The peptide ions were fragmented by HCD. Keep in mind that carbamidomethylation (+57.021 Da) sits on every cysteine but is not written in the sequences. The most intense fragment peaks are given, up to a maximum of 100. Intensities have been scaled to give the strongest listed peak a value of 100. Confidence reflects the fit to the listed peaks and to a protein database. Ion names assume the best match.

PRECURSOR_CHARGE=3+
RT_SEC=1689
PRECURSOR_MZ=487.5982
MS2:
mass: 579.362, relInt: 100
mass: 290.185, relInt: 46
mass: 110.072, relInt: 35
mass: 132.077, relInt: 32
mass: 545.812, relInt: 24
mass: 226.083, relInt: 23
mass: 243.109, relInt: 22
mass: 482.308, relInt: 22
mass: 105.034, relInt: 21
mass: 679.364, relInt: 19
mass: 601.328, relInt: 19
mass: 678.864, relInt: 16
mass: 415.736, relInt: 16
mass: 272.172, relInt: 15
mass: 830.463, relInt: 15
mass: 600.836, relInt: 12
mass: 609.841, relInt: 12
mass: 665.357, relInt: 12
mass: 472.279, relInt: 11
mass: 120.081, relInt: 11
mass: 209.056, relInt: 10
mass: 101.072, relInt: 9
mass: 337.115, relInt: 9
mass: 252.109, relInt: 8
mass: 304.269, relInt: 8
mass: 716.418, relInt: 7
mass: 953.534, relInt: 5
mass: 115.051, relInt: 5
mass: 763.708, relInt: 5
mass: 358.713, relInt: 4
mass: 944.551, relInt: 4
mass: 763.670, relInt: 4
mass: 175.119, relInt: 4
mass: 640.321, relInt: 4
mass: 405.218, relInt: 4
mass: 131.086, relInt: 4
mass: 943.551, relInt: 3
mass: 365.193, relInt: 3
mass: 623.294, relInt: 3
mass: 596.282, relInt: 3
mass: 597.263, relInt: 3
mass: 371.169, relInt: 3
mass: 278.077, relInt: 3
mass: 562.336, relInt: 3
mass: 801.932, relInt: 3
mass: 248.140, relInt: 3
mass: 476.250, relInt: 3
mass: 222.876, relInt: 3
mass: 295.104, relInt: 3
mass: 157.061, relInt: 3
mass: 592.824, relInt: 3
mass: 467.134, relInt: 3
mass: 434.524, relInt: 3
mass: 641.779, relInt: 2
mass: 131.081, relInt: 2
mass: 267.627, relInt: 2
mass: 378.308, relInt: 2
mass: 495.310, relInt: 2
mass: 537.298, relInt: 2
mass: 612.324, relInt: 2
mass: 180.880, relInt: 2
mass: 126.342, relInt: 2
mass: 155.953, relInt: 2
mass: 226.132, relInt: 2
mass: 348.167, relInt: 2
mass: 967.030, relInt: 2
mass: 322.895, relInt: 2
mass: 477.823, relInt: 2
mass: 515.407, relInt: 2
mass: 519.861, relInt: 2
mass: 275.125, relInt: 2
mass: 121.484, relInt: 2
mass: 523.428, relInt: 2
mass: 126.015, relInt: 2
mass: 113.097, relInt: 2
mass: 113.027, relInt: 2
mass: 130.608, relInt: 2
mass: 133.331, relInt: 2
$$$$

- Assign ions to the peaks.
  175.119 (y1 +R) | 272.172 (y2 +P) | 482.308 (y4 +PI) | 579.362 (y5 +P) | 290.185 (y5++) | 716.418 (y6 +H) | 358.713 (y6++) | 830.463 (y7 +N) | 415.736 (y7++) | 943.551 (y8 +L) | 472.279 (y8++) | 545.812 (y9++ +F) | 609.841 (y10++ +Q) | 243.109 (b2 +NQ) | 371.169 (b3 +Q) | 562.336 (y5-NH3) | 537.298 (y9-NH3++) | 601.328 (y10-NH3++) | 665.357 (y11-NH3++) | 226.083 (b2-NH3) | 252.109 (internal NH) | 365.193 (internal LNH) | 101.072 (Q immonium) | 110.072 (H immonium) | 120.081 (F immonium) | 944.551 (y8 iso1)

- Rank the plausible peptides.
  1) NQQFLNHPPIPR, 0.99

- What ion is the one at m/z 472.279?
  m/z 472.279 is labelled y8++, which refers to the last 8 residues (LNHPPIPR), charge 2+.